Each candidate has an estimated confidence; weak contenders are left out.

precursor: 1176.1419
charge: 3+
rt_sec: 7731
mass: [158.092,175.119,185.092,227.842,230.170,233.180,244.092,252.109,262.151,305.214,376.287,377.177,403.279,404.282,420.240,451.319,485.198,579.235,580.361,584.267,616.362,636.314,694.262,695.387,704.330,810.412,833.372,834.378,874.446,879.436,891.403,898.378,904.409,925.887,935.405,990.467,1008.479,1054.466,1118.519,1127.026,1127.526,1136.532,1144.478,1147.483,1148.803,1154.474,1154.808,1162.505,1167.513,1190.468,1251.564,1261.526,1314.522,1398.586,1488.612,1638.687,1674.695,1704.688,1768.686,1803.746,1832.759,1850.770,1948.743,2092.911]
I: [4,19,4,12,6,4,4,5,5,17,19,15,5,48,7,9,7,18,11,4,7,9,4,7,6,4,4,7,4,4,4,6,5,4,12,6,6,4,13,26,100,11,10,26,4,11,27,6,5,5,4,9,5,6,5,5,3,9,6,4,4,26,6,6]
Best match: [TMTpro]-DTDM[Oxidation]DGVGDQCDNCPLEHNPDQLDSDSDR
How sure: 90%
Next best: -
Modified residues: a TMTpro tag on the N-terminus and oxidation on M4; Molecular formula: C131[13C]7H213N39[15N]2O61S3; Precursor mass error: -3.5 ppm; Species: Homo sapiens; Observed mass: 3525.404 Da; Order taken from the database: T2-D3, M4-D5, G6-V7, G8-E17, P20-D21, Q22-L23, S25-D26, S27-D28
Fragment ions:
1154.808	prec-CH4SO 3+
1147.483	y10
175.119	y1
579.235	y5
305.214	cleaved tag
377.177	y3
935.405	y8
636.314	b3
1261.526	y11
420.240	b1
834.378	b5-CH4SO
990.467	b7-CH4SO
898.378	b5
1398.586	y12
1190.468	b19 2+
694.262	y6
1054.466	b7
158.092	y1-NH3
891.403	b6-CH4SO

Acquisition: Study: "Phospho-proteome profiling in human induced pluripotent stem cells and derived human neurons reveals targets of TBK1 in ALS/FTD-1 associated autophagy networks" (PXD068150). Species: Homo sapiens. Digestion of the proteins employed trypsin. The fragmentation method was HCD.